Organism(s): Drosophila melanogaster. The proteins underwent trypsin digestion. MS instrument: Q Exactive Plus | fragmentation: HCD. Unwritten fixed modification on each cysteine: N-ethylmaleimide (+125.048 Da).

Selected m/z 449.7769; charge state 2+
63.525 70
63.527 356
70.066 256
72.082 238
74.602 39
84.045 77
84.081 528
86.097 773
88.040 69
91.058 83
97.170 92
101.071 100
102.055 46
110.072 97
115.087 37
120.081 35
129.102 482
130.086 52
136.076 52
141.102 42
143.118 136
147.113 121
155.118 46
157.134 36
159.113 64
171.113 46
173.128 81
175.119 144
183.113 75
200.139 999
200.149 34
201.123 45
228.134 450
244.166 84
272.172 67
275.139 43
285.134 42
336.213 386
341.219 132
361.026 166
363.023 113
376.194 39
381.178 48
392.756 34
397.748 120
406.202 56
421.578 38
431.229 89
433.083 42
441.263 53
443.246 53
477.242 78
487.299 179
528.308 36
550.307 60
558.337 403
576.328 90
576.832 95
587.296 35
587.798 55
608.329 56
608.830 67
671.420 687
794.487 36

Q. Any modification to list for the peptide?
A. No, none to report.

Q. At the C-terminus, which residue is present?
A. R = arginine.

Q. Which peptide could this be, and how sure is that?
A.
1) NILASKPR [99%]

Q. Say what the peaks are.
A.
175.119 y1
272.172 y2
487.299 y4
558.337 y5
671.420 y6
336.213 y6^2
392.756 y7^2
228.134 b2
341.219 b3
200.139 a2
441.263 prec-NH3^2
70.066 imm. P
84.081 imm. K-NH3
86.097 imm. L/I

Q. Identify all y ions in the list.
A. y1, y2, y4, y5, y6 and y7.

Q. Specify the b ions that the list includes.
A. b2 and b3.